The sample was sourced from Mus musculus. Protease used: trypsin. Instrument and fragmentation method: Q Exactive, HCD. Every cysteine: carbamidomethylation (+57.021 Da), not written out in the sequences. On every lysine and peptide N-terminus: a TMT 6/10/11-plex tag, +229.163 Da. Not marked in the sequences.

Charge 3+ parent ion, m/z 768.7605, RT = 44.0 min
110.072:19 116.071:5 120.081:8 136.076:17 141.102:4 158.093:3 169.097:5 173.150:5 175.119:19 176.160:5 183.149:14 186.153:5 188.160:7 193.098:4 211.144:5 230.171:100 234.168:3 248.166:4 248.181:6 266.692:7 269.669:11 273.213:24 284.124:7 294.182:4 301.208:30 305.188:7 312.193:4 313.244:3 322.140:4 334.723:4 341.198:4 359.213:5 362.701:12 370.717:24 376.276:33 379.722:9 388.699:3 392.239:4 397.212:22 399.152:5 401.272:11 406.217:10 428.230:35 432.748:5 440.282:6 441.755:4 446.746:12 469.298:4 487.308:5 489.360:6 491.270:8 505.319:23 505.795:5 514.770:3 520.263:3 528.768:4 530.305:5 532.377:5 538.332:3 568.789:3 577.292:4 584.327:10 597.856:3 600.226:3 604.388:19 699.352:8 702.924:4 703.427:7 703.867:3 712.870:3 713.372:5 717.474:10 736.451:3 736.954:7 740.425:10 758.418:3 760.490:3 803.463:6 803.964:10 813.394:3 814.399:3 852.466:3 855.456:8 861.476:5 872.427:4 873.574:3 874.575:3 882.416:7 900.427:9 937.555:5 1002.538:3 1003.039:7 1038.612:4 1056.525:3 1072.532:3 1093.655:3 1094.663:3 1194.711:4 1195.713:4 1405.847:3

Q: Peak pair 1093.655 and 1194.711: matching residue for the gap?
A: Taking the difference yields 101.056, in agreement with threonine (T), residue mass 101.048.

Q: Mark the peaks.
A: 175.119 -> y_1 | 532.377 -> y_2 | 266.692 -> y_2(2+) | 760.490 -> y_4 | 873.574 -> y_5 | 1093.655 -> y_7 | 1194.711 -> y_8 | 597.856 -> y_8(2+) | 702.924 -> y_10(2+) | 803.463 -> y_13(2+) | 1002.538 -> y_17(2+) | 301.208 -> b_1 | 469.298 -> b_3 | 584.327 -> b_4 | 699.352 -> b_5 | 813.394 -> b_7 | 900.427 -> b_8 | 158.093 -> y_1-NH3 | 538.332 -> y_7-H2O(2+) | 852.466 -> y_14-NH3(2+) | 882.416 -> b_8-H2O | 273.213 -> a_1 | 872.427 -> a_8 | 284.124 -> PAD internal | 294.182 -> PIT-H2O internal | 312.193 -> PIT internal | 322.140 -> TGY internal | 399.152 -> PADD internal | 136.076 -> Y immonium | 230.171 -> whole tag | 803.964 -> y_13(2+)+i | 874.575 -> y_5+i | 1094.663 -> y_7+i | 1195.713 -> y_8+i

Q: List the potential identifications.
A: APADDGGSPITGYLVEKR - 99%

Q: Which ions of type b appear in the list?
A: b1, b3, b4, b5, b7 and b8.